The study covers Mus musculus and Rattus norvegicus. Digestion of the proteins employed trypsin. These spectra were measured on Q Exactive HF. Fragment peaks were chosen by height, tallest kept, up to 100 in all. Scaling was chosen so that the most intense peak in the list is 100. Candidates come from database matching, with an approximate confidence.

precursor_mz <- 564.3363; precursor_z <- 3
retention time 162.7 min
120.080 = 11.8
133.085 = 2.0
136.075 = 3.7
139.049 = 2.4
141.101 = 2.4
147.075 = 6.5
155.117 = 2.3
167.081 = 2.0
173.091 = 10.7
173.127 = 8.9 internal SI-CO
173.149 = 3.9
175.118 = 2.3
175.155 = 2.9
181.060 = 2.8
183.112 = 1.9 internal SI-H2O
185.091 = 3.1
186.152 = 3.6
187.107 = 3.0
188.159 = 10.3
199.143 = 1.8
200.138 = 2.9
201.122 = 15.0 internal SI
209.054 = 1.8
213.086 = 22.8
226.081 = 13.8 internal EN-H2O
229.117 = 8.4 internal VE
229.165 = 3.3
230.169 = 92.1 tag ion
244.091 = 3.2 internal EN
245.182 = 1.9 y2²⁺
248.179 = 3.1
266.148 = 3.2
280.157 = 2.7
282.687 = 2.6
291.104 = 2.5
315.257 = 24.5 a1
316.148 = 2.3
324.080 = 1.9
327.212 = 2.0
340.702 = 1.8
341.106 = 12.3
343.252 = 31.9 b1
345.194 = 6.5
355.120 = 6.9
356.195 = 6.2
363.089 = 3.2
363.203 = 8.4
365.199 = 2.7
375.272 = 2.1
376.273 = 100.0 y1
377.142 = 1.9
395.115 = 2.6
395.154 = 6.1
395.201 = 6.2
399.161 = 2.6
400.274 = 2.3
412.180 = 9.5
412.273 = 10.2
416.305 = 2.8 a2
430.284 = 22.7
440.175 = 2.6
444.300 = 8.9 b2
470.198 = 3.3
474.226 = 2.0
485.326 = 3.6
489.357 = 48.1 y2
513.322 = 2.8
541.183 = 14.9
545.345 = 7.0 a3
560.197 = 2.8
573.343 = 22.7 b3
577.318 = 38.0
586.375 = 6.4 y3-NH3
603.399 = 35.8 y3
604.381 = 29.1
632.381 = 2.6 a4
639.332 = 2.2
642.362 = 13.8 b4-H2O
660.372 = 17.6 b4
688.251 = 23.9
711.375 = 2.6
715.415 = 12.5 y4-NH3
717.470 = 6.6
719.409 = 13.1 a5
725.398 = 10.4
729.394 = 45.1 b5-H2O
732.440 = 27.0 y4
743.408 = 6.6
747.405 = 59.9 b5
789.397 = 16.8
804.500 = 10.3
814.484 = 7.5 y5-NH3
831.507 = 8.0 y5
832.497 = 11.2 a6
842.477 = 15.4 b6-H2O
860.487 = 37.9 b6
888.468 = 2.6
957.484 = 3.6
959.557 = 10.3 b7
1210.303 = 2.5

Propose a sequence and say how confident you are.
[+229.1629]-ITESSIVENLK[+229.1629] (secure, 99%)